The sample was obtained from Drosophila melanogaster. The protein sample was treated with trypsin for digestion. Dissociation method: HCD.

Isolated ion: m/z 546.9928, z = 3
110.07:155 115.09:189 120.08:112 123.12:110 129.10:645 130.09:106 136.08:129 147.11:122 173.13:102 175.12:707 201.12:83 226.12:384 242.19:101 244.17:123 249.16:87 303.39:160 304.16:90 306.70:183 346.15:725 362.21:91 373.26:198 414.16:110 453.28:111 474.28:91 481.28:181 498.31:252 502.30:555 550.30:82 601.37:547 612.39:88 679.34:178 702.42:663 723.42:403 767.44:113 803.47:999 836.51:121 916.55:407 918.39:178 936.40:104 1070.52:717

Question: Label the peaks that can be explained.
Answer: y1+ +R at 175.12; y3+ +VV at 373.26; y4+ +E at 502.30; y5+ +V at 601.37; y6+ +T at 702.42; y7+ +T at 803.47; y8+ +I at 916.55; b2+ +LK at 242.19; b5+ +AAN at 498.31; b7+ +PQ at 723.42; b7++ at 362.21; b8+ +I at 836.51; b5-NH3+ at 481.28; internal TV-CO at 173.13; internal TV at 201.12; internal PQ at 226.12

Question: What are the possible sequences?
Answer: LKAANPQITTVEVVR
Conf.: near certain

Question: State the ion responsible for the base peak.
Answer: That peak, m/z 803.47, is y7+: the last 7 residues (TTVEVVR), charge 1+.

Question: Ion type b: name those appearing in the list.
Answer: b2, b5, b7 and b8.

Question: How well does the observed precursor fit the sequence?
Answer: Calculation gives m/z 546.9894, hence an error of +6.2 ppm.